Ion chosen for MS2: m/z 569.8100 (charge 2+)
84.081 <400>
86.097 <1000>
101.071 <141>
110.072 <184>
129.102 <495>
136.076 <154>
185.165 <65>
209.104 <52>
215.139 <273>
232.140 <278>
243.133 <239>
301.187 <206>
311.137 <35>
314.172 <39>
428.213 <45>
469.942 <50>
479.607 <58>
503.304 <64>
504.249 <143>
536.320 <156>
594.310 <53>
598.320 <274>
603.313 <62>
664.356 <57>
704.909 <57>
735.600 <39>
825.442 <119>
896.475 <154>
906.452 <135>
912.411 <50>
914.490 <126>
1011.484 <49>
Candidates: {"LEANLPEAPGK": "99%"}
Mods: none
Chemical formula: C50H83N13O17
Error: +2.2 ppm
Backbone bonds with an ion: 5 of 10
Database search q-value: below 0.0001
Protein: Probable methylmalonyl-CoA mutase, mitochondrial (mmcm-1, Q23381)
Protein positions: 730-740
Measured neutral mass: 1137.605 Da
Order taken from the database: L1-E2, P6-A8, P9-K11
Fragment assignments:
imm(K-NH3) 84.081
imm(L/I) 86.097
y(1)-H2O 129.102
a(2) 215.139
b(2) 243.133
y(3) 301.187
b(3) 314.172
b(4) 428.213
y(6) 598.320
y(8) 825.442
y(9) 896.475

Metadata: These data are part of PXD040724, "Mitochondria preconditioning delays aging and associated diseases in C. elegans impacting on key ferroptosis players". The sample was prepared from Caenorhabditis elegans. Experimental condition: material: whole worms; extract: tryptic digest of worm lysate. Enzymatic digestion was performed using trypsin. Acquisition instrument: Q Exactive.